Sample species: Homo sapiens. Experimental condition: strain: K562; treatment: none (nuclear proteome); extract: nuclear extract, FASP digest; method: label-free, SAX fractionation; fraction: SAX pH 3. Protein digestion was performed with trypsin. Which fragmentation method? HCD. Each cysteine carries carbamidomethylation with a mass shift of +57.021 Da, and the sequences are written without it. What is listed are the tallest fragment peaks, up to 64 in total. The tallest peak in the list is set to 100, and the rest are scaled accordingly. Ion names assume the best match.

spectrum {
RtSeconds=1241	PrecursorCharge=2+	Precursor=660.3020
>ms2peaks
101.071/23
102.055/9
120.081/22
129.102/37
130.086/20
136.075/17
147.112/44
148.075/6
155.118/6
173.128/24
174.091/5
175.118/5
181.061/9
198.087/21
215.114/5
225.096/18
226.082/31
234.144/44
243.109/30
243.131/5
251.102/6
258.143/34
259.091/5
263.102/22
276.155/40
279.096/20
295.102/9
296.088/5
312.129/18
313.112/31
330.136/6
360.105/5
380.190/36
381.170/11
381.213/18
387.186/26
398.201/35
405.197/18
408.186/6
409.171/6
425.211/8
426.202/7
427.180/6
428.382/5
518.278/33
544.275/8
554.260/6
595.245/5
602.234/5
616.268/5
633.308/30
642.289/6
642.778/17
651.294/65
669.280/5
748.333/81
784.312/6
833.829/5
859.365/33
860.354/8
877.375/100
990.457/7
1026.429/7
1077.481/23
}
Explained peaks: y1 +K at 147.112; y2 +E at 276.155; y3 +E at 405.197; y4 +I at 518.278; y5 +D at 633.308; y6 +N[+0.9840] at 748.333; y7 +E at 877.375; y8 +I at 990.457; y9 +S at 1077.481; b2 +QN at 243.109; b3 +S at 330.136; y1-H2O at 129.102; y1-NH3 at 130.086; y2-H2O at 258.143; y3-H2O at 387.186; y7-H2O at 859.365; y7-NH3 at 860.354; b2-H2O at 225.096; b2-NH3 at 226.082; b3-H2O at 312.129; b3-NH3 at 313.112; b4-H2O at 425.211; b4-NH3 at 426.202; b5-H2O at 554.260; b6-H2O at 669.280; b7-H2O at 784.312; b9-H2O at 1026.429; a1 at 101.071; a2 at 215.114; prec-H2O^2 at 651.294; internal IE at 243.131; internal EE at 259.091; internal EN[+0.9840]D at 360.105; Imm-E at 102.055
Likeliest peptide: QNSIEN[+0.9840]DIEEK (prob. 99%)
Modifications: deamidation on N6 | Molecular formula: C53H86N14O25 | Calculated mass: 1318.5889 Da | Explained intensity: 67% | Backbone bonds with an ion: 9 of 10 | Protein match: Nucleosome-remodeling factor subunit BPTF (BPTF, Q12830) | Protein's organism: Homo sapiens | Observed mass: 1318.589 Da | Order not fixed by the main ion series: Q1-N2